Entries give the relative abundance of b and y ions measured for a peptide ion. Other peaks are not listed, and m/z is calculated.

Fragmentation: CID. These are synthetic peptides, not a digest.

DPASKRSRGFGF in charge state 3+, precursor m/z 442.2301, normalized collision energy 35
(556.802 100) y10²⁺
(521.283 47) y9²⁺
(605.328 27) y11²⁺
(371.696 25) b7²⁺
(427.198 18) y4
(580.302 13) b11²⁺
(477.767 12) y8²⁺
(478.257 12) b9²⁺
(166.086 7) y1
(413.720 6) y7²⁺
(213.087 6) b2
(284.124 4) b3
(670.331 3) y6
(583.299 2) y5
(370.176 2) y3
(223.108 1) y2
(551.791 1) b10²⁺
(328.180 1) b6²⁺
(655.352 1) b6
(335.669 1) y6²⁺
(499.251 1) b5
(826.432 1) y7
(250.129 1) b5²⁺

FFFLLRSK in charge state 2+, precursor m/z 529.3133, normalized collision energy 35
(763.482 100) y6
(616.414 37) y5
(503.330 32) y4
(295.144 31) b2
(382.245 28) y6²⁺
(455.779 24) y7²⁺
(456.261 24) b7²⁺
(442.213 21) b3
(390.246 13) y3
(824.482 9) b6
(911.514 6) b7
(555.297 4) b4
(910.551 3) y7
(234.145 3) y2
(668.381 2) b5
(412.745 1) b6²⁺
(308.711 1) y5²⁺
(252.169 1) y4²⁺

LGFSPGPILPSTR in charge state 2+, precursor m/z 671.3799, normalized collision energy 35
(937.547 100) y9
(460.251 54) y4
(469.277 42) y9²⁺
(882.508 27) b9
(512.793 22) y10²⁺
(783.472 16) y7
(573.336 15) y5
(405.213 13) b4
(840.494 11) y8
(1024.579 8) y10
(769.424 7) b8
(392.240 5) y7²⁺
(559.287 5) b6
(586.327 4) y11²⁺
(502.266 3) b5
(318.181 2) b3
(420.751 2) y8²⁺
(686.420 1) y6
(614.838 1) y12²⁺
(1167.641 1) b12
(363.199 1) y3
(1066.593 1) b11
(979.561 1) b10
(276.167 1) y2
(1228.668 1) y12
(656.340 1) b7
(1171.647 1) y11

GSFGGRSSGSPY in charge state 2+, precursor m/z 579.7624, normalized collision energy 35
(880.391 100) b10
(279.134 87) y2
(507.736 27) y10²⁺
(489.225 24) b11²⁺
(867.396 14) y9
(562.273 13) b6
(736.337 10) b8
(793.359 8) b9
(366.166 7) y3
(810.374 7) y8
(649.305 4) b7
(423.187 3) y4
(510.219 3) y5
(551.252 2) y11²⁺
(434.201 2) y9²⁺
(597.251 2) y6
(977.444 2) b11
(182.081 2) y1
(753.353 1) y7
(349.151 1) b4
(292.129 1) b3
(1014.464 1) y10
(440.699 1) b10²⁺
(406.172 1) b5
(397.183 1) b9²⁺
(377.180 1) y7²⁺
(325.156 1) b7²⁺

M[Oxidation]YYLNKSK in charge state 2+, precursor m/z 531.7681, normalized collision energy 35
(752.430 100) y6
(589.367 58) y5
(474.169 52) b3
(476.283 41) y4
(311.106 39) b2
(916.423 29) b7
(915.493 23) y7
(458.250 21) y7²⁺
(234.145 14) y2
(587.253 10) b4
(362.240 9) y3
(829.391 9) b6
(701.296 8) b5
(376.719 8) y6²⁺
(415.199 3) b6²⁺
(295.187 1) y5²⁺

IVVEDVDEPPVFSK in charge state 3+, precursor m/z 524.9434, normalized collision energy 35
(680.835 100) y12²⁺
(674.387 79) y6
(337.697 76) y6²⁺
(655.366 32) b6
(899.436 31) b8
(770.393 27) b7
(459.732 27) y8²⁺
(577.334 22) y5
(556.298 21) b5
(509.266 13) y9²⁺
(441.271 13) b4
(213.160 12) b2
(803.430 10) y7
(730.369 9) y13²⁺
(918.457 9) y8
(480.282 6) y4
(312.228 4) b3
(381.213 4) y3
(402.219 4) y7²⁺
(289.171 3) y5²⁺
(566.780 2) y10²⁺
(234.145 1) y2
(996.488 1) b9
(1132.552 1) y10
(1017.525 1) y9
(191.110 1) y3²⁺
(1192.610 1) b11

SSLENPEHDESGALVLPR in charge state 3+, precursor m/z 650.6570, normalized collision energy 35
(733.823 100) b14²⁺
(484.324 81) y4
(677.281 67) b13²⁺
(783.358 65) b15²⁺
(385.256 43) y3
(597.317 33) y11²⁺
(597.408 33) y5
(668.445 28) y6
(839.900 22) b16²⁺
(613.252 20) b11²⁺
(641.763 18) b12²⁺
(767.386 15) y14²⁺
(710.365 15) y13²⁺
(888.426 11) b17²⁺
(888.450 11) y16²⁺
(831.908 11) y15²⁺
(272.172 10) y2
(569.736 7) b10²⁺
(812.499 7) y8
(1353.555 4) b13
(628.294 4) b6
(531.241 4) b5
(299.208 3) y5²⁺
(417.198 2) b4
(1138.465 2) b10
(505.215 2) b9²⁺
(406.753 1) y8²⁺
(471.274 1) y9²⁺
(1056.568 1) y10
(894.395 1) b8
(1225.497 1) b11
(334.726 1) y6²⁺
(757.336 1) b7
(288.155 1) b3
(1282.518 1) b12
(242.666 1) y4²⁺
(661.839 1) y12²⁺
(363.237 1) y7²⁺
(1009.422 1) b9
(941.541 1) y9
(447.701 1) b8²⁺
(1466.639 1) b14
(193.132 1) y3²⁺
(1322.670 1) y12

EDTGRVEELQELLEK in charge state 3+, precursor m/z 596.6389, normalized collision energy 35
(759.425 100) y6
(631.366 79) y5
(389.239 40) y3
(772.420 30) y13²⁺
(502.324 29) y4
(515.246 24) b9²⁺
(276.155 23) y2
(721.896 19) y12²⁺
(436.758 19) y7²⁺
(872.509 14) y7
(501.279 13) y8²⁺
(380.216 13) y6²⁺
(1001.551 10) y8
(700.339 8) b12²⁺
(821.402 8) b14²⁺
(756.881 6) b13²⁺
(643.797 6) b11²⁺
(615.335 5) y10²⁺
(787.358 3) b7
(829.933 3) y14²⁺
(458.704 3) b8²⁺
(1130.594 3) y9
(245.077 3) b2
(1029.485 3) b9
(916.401 2) b8
(394.183 2) b7²⁺
(559.247 1) b5
(658.315 1) b6
(329.661 1) b6²⁺
(403.146 1) b4
(693.385 1) y11²⁺
(280.127 1) b5²⁺
(1229.662 1) y10
(195.123 1) y3²⁺

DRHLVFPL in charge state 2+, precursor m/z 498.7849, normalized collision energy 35
(768.415 100) b6
(621.347 80) b5
(229.155 72) y2
(376.223 69) y3
(433.238 24) b7²⁺
(384.711 8) b6²⁺
(522.278 7) b4
(475.292 4) y4
(441.271 4) y7²⁺
(725.434 2) y6
(272.135 2) b2
(409.194 2) b3
(311.177 1) b5²⁺
(588.376 1) y5
(865.468 1) b7
(363.221 1) y6²⁺
(881.536 1) y7

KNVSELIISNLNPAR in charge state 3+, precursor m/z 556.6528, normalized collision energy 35
(770.428 100) y14²⁺
(771.411 64) y7
(492.790 22) b9²⁺
(684.379 22) y6
(457.252 18) y4
(713.407 16) y13²⁺
(606.353 16) b11²⁺
(499.293 13) y9²⁺
(784.456 13) b7
(449.274 11) b8²⁺
(442.751 10) y8²⁺
(343.209 10) y3
(386.209 10) y7²⁺
(175.119 9) y1
(671.372 8) b6
(747.420 8) b14²⁺
(429.246 6) b4
(570.336 6) y5
(243.145 6) b2
(342.214 5) b3
(897.540 5) b8
(984.572 4) b9
(215.126 4) b4²⁺
(884.495 4) y8
(711.901 4) b13²⁺
(663.375 4) b12²⁺
(392.732 3) b7²⁺
(336.190 2) b6²⁺
(246.156 2) y2
(620.356 2) y11²⁺
(229.130 2) y4²⁺
(1098.615 1) b10
(997.579 1) y9
(172.108 1) y3²⁺
(1325.742 1) b12
(1326.738 1) y12
(1239.706 1) y11
(1211.699 1) b11